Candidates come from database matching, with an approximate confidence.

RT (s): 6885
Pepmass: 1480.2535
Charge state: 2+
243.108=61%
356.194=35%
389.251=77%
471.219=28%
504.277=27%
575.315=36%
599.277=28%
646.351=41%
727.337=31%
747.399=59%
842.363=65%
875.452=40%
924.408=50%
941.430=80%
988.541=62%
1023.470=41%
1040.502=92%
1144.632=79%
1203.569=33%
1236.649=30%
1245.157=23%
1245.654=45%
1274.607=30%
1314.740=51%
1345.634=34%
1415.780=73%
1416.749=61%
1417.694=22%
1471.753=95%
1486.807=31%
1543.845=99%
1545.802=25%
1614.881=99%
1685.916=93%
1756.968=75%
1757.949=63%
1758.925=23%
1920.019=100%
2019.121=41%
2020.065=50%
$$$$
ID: NQIDQGADVVYAAAGATGLGVLQTAADNKK
Confidence: confident
Chemical formula: C126H207N37O45; Calculated mass: 2958.5047 Da; Share of listed intensity explained: 85%; Residues the ladder does not order: N1-Q2, G6-A7, G15-A16, G18-L19, G20-V21, N28-K30
Interpreted peaks: 243.108 is b2, 356.194 is b3, 389.251 is y3, 471.219 is b4, 504.277 is y4, 575.315 is y5, 599.277 is b5, 646.351 is y6, 727.337 is b7, 747.399 is y7, 842.363 is b8, 875.452 is y8, 924.408 is b9-NH3, 941.430 is b9, 988.541 is y9, 1023.470 is b10-NH3, 1040.502 is b10, 1144.632 is y11, 1203.569 is b11, 1236.649 is y26-NH3++, 1245.157 is y26++, 1245.654 is y26++ 13C, 1274.607 is b12, 1314.740 is y13, 1345.634 is b13, 1415.780 is y14, 1471.753 is p-NH3++, 1543.845 is y16, 1614.881 is y17, 1685.916 is y18, 1756.968 is y19, 1920.019 is y20

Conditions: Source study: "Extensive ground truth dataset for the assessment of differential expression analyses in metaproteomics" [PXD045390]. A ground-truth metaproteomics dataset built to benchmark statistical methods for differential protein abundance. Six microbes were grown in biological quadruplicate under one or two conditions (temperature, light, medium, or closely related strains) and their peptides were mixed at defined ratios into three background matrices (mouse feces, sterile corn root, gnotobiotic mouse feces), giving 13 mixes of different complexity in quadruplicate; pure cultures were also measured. Peptides were produced with trypsin as the protease. Instrument: Orbitrap Exploris 480, HCD.